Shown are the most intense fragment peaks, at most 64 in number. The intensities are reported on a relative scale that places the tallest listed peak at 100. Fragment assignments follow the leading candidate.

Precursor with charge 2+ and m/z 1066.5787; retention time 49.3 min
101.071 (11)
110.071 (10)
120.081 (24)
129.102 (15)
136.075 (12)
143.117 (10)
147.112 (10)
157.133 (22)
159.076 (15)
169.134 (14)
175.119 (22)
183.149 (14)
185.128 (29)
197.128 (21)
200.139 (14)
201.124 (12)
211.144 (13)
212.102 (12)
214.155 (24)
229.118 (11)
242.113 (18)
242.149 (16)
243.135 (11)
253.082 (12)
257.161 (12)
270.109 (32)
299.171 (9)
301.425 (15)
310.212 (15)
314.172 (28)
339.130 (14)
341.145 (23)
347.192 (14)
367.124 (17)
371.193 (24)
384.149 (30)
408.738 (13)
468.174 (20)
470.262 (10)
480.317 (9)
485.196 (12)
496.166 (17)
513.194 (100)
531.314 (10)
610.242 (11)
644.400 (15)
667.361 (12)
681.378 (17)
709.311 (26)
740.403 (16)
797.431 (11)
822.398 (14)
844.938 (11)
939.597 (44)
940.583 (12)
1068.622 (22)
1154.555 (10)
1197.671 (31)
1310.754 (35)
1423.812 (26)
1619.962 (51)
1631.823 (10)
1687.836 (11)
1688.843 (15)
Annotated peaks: {"129.102": "y1-H2O", "147.112": "y1", "157.133": "int(LA-CO)", "169.134": "int(PV-CO)", "185.128": "int(LA)", "197.128": "int(PV)", "212.102": "int(PN)", "242.113": "a2", "243.135": "int(LE)", "270.109": "b2", "310.212": "int(PVL)", "314.172": "int(LAE)", "341.145": "int(PNE)", "347.192": "y3", "367.124": "b3-NH3", "384.149": "b3", "480.317": "int(PVVLA)", "485.196": "a4", "496.166": "b4-NH3", "513.194": "b4", "531.314": "y5", "610.242": "b5", "644.400": "y6", "681.378": "int(PVLLEE)", "709.311": "b6", "822.398": "b7", "939.597": "y9", "1068.622": "y10", "1197.671": "y11", "1310.754": "y12", "1619.962": "y15"}
Top hit: (+57.02)-DPNEPVLLEEPVVLALAEK
ID confidence: 50%
Lower-ranked matches: D(+57.02)PNEPVLLEEPVVLALAEK, probability 20%
Observed mass: 2131.143 Da

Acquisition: The sample derives from Equus caballus. Embryo samples concentrated on 10K Amicon filters, short SDS-PAGE, in-gel reduction, alkylation, LysC and trypsin digestion; nano-LC on a 50 cm C18 EasySpray column coupled to a Q Exactive HF-X, data-dependent acquisition, MaxQuant analysis. Sample details: material: embryo (conceptus). Proteolysis was carried out with trypsin. Fragmentation was done with HCD.